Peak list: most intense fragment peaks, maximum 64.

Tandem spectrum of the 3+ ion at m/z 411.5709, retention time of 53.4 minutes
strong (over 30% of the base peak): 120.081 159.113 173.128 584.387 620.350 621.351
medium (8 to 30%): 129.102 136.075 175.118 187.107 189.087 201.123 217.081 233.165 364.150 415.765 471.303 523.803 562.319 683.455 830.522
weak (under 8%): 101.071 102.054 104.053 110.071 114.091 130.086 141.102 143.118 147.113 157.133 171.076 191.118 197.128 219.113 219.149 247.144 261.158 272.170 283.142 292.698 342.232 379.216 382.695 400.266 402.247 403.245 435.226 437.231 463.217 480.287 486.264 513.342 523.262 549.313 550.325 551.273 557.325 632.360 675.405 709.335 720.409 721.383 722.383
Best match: SVSEFVLAKPR
Confidence: 99%
Mods: none
Molecular formula: C56H93N15O16
Theoretical neutral mass: 1231.6925 Da
Precursor mass error: -1.3 ppm
Intensity explained: 50%
Backbone bonds with an ion: 9 of 10
Precursor neutral mass: 1231.691 Da
Labelled peaks: y1 175.118, y2 272.170, y3 400.266, y4 471.303, y5 584.387, y5(2+) 292.698, y6 683.455, y6(2+) 342.232, y7 830.522, y7(2+) 415.765, y8(2+) 480.287, y9(2+) 523.803, b2 187.107, a2 159.113, internal-SE-CO 189.087, internal-SE 217.081, internal-FV-CO 219.149, internal-FV 247.144, internal-SEF 364.150, internal-VSEF 463.217, imm(E) 102.054, imm(F) 120.081

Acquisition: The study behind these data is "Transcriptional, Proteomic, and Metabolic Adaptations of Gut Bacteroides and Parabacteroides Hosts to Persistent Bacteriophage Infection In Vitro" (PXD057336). Protein cleavage by trypsin. MS2 spectra: HCD, acquired on Orbitrap Exploris 480.